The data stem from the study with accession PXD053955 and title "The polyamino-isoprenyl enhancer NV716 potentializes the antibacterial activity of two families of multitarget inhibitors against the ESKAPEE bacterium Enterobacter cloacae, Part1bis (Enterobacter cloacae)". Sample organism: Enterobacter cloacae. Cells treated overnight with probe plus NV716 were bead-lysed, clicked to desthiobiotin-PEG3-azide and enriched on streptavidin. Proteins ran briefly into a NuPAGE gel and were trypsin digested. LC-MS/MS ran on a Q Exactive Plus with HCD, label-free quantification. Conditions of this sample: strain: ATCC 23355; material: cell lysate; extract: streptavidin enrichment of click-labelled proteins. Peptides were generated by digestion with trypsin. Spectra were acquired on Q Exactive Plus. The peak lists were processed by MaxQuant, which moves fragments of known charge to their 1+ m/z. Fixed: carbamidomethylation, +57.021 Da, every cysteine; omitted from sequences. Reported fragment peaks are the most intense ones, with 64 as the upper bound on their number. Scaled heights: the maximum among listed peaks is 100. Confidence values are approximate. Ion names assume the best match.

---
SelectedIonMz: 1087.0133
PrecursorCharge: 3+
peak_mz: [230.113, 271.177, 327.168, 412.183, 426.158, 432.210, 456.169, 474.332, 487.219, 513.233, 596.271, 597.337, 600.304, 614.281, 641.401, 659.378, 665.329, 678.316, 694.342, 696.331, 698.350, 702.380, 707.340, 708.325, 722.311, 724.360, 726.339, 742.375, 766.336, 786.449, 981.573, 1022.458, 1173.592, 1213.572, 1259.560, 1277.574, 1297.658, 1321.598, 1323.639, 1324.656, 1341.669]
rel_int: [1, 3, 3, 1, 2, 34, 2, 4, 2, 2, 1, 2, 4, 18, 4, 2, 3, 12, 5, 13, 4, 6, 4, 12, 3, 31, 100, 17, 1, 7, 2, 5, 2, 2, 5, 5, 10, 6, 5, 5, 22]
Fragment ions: none
Hits: no reliable match